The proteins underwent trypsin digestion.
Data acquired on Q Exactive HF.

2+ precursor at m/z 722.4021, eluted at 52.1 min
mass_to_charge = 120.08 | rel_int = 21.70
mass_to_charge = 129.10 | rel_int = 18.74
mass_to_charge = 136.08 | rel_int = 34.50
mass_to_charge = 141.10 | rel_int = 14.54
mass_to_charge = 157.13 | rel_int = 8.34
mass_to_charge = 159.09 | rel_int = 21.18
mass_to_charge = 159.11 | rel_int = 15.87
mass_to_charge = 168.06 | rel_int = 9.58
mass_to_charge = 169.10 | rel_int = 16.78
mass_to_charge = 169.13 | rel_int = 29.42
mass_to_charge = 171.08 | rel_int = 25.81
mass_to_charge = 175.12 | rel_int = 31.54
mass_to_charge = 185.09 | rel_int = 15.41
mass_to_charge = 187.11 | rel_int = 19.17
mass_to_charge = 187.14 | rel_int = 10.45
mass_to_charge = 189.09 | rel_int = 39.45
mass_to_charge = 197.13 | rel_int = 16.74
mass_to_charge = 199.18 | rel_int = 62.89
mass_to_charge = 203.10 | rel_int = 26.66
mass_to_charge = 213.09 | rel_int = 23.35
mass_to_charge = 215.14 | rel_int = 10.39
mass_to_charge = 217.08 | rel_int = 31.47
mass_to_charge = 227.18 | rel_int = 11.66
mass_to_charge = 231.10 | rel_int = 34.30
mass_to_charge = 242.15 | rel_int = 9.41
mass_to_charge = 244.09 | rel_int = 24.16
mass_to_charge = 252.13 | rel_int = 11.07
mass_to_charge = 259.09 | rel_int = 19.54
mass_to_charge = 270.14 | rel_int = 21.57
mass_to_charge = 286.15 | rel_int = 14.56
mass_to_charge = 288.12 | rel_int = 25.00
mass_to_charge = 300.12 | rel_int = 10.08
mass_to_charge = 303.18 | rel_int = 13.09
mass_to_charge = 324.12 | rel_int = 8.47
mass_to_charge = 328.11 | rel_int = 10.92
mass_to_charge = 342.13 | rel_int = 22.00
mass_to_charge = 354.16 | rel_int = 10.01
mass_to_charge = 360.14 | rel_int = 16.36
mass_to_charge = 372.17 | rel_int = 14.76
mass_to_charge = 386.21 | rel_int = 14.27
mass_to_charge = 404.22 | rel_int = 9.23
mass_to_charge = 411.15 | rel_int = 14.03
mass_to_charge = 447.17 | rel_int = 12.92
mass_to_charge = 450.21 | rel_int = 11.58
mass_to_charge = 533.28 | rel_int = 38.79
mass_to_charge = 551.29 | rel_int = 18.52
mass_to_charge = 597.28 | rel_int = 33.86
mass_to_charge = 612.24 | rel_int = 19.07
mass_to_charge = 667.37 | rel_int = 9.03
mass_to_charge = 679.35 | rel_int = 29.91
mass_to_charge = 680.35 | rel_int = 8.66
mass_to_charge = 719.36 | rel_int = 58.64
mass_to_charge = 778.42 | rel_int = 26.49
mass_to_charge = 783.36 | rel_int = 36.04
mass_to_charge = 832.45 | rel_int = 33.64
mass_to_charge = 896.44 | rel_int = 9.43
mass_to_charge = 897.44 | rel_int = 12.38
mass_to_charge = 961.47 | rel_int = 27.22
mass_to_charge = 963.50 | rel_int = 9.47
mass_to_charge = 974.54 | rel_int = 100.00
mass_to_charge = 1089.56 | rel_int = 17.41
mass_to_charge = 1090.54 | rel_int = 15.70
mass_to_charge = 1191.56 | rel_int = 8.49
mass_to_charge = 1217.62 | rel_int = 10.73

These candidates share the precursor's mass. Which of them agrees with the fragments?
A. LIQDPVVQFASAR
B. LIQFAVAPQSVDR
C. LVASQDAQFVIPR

A. Series b and y, matched ions: 9 for A, 4 for B and 1 for C.

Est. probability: 0.99
Fragment ions: 120.08 (immonium F), 175.12 (y1), 199.18 (a2), 227.18 (b2), 386.21 (y4-H2O), 404.22 (y4), 533.28 (y5-H2O), 551.29 (y5), 679.35 (y6), 778.42 (y7), 974.54 (y9), 1089.56 (y10), 1217.62 (y11)